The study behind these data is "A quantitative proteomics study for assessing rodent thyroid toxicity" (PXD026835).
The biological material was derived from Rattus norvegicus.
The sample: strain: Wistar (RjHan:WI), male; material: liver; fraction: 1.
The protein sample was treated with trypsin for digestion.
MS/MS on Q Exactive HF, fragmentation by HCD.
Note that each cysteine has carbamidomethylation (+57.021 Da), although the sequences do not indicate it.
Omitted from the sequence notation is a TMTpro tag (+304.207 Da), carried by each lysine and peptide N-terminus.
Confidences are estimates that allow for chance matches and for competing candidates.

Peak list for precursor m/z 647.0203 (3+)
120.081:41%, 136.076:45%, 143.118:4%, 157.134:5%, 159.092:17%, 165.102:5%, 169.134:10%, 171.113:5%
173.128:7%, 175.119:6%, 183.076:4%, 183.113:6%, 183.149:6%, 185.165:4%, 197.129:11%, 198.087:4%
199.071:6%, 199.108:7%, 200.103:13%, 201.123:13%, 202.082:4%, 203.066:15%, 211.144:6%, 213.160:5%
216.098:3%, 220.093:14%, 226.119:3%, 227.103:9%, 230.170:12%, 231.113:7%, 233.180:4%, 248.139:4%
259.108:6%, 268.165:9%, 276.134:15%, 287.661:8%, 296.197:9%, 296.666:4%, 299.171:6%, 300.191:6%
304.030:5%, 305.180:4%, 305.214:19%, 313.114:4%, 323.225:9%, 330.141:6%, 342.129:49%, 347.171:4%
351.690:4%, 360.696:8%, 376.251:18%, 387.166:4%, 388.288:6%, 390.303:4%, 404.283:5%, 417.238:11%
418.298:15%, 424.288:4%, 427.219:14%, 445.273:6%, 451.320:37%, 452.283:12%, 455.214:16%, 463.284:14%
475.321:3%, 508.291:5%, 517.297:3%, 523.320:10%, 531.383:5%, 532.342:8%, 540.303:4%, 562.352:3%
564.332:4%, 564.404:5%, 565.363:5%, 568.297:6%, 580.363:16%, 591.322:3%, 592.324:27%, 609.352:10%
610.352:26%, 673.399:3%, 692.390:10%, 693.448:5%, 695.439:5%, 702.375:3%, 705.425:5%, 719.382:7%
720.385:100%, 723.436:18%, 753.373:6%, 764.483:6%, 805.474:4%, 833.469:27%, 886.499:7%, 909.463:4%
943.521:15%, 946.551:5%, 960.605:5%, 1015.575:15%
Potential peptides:
* ASEQILSLVAQFQSN (prob. 0.99)
Formula: C79[13C]7H140N20[15N]2O28
Precursor mass error: +0.4 ppm
Bonds covered: 7 of 14
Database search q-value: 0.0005
Protein's organism: Rattus norvegicus
Cleavage: one end was not made by the enzyme
Residues the ladder does not order: S7-Q13, S14-N15
Interpreted peaks: 120.08 -> immonium F; 202.08 -> y2-H2O; 203.07 -> y2-NH3; 220.09 -> y2; 299.17 -> int. VAQ; 300.19 -> int. SLV; 305.21 -> tag ion; 330.14 -> y3-H2O; 347.17 -> int. AQF; 376.25 -> b1; 445.27 -> b2-H2O; 463.28 -> b2; 564.33 -> a3; 592.32 -> b3; 692.39 -> a4; 702.38 -> b4-H2O; 720.39 -> b4; 805.47 -> a5; 833.47 -> b5; 946.55 -> b6; 1015.58 -> b7-H2O